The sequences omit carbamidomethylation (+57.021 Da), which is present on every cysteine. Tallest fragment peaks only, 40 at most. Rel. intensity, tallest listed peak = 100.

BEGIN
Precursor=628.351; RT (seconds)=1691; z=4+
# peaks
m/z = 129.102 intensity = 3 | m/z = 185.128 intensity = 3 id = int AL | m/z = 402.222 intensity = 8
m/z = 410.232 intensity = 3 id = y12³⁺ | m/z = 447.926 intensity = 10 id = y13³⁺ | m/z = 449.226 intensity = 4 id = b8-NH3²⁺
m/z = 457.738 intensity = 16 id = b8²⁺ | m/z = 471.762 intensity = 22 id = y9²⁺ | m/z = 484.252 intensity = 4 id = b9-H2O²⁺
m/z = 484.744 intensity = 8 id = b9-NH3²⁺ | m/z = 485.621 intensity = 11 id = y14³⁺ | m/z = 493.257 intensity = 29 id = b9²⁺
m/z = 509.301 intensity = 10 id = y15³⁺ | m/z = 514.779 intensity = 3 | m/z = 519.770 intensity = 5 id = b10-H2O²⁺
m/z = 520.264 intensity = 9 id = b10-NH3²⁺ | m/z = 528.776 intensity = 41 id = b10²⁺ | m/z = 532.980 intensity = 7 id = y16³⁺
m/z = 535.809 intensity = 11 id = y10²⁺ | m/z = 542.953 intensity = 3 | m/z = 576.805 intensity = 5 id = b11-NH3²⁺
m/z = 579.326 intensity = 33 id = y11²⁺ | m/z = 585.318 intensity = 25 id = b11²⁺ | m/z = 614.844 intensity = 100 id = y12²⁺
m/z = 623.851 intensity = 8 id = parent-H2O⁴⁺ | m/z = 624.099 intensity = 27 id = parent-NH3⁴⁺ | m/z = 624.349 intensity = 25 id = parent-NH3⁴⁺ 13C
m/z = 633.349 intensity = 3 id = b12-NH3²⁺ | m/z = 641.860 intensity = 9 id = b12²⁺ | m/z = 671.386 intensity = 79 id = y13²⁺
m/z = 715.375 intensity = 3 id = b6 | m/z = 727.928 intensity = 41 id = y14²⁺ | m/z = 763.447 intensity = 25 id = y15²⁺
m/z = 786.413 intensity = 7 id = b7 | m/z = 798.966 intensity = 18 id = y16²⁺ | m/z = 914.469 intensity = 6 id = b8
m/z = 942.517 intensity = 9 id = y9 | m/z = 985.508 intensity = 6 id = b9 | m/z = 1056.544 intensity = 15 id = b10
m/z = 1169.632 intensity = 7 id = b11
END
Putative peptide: ITRETNAQAALLASKPPGPKGFSR
P(correct): 90%
Mods: none; Molecular formula: C110H184N34O33; Theoretical neutral mass: 2509.3765 Da; Intensity explained: 97%; Bond coverage: 10 of 23; Observed mass: 2509.375 Da

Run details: Sample details: run type: standard. The experiment used HCD for fragmentation. Origin: chemical peptide synthesis.